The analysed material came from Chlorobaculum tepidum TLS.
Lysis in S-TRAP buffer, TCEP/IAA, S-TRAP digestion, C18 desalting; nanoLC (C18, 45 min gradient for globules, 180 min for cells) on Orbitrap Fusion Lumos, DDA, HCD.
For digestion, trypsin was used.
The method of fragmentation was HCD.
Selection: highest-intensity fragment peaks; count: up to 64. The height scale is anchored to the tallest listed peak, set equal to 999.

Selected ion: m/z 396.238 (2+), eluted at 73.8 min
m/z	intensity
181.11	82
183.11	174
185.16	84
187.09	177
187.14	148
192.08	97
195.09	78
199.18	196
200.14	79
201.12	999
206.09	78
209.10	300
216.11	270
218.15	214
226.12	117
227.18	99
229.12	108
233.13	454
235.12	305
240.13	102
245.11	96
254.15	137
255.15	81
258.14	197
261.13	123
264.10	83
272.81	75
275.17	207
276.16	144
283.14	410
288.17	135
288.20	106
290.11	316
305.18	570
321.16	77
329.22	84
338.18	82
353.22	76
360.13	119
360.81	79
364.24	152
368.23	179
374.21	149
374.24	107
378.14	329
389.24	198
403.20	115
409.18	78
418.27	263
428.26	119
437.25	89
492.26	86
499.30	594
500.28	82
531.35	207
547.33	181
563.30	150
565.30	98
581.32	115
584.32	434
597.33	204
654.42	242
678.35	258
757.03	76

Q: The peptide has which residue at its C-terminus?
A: The residue is lysine (K).

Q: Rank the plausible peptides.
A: M[Oxidation]LIISAK
Certainty: 0.95

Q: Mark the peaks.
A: y2-H2O at 200.14, y2-NH3 at 201.12, y2 at 218.15, a2 at 233.13, b2 at 261.13, y3 at 305.18, parent-CH4SO 2+ at 364.24, b3 at 374.21, y4 at 418.27, y5 at 531.35

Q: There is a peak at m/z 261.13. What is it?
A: Peak at m/z 261.13, assigned b2: the first 2 residues (ML), charge 1+.

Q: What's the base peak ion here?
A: Ion y2-NH3 is the peak at m/z 201.12: the last 2 residues (AK), charge 1+ after loss of ammonia.

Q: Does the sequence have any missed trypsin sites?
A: Count: 0.

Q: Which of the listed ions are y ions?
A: y2, y3, y4 and y5.